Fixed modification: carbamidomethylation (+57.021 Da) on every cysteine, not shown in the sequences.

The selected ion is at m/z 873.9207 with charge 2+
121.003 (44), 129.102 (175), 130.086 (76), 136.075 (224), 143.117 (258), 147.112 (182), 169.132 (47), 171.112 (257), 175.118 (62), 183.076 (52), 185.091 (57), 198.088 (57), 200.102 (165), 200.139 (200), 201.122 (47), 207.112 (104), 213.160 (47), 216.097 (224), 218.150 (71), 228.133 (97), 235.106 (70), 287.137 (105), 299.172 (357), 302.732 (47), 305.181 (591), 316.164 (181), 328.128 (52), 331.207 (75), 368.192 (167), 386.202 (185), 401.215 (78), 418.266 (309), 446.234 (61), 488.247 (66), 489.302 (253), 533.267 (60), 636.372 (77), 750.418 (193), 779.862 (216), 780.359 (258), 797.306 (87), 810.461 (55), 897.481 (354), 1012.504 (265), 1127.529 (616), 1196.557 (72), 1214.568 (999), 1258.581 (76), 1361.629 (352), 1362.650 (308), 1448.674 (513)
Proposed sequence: VAQSFSN[+0.9840]DFNFAISAK (prob. 99%)
Mods: deamidation on N7 | Error: +0.4 ppm | Matched intensity: 82% | Backbone bonds with an ion: 14 of 15 | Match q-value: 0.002 | Neutral mass: 1745.827 Da | Residues the ladder does not order: V1-A2
Fragment assignments:
y1: 147.112
y2: 218.150
y3: 305.181
y4: 418.266
y5: 489.302
y6: 636.372
y7: 750.418
y8: 897.481
y9: 1012.504
y10: 1127.529
y11: 1214.568
y12: 1361.629
y13: 1448.674
b2: 171.112
b3: 299.172
b4: 386.202
b5: 533.267
y1-H2O: 129.102
y1-NH3: 130.086
y2-H2O: 200.139
y2-NH3: 201.122
y11-H2O: 1196.557
y14-H2O^2+: 779.862
y14-NH3^2+: 780.359
b4-H2O: 368.192
a2: 143.117
int(QS-H2O): 198.088
int(AQ): 200.102
int(SF-CO): 207.112
int(QS): 216.097
int(SF): 235.106
int(AQS): 287.137

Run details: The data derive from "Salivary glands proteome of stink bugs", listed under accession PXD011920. Sample details: material: salivary glands (mature females); extract: soluble protein, trypsin digest. Protease: trypsin. For these measurements the instrument was Q Exactive Plus.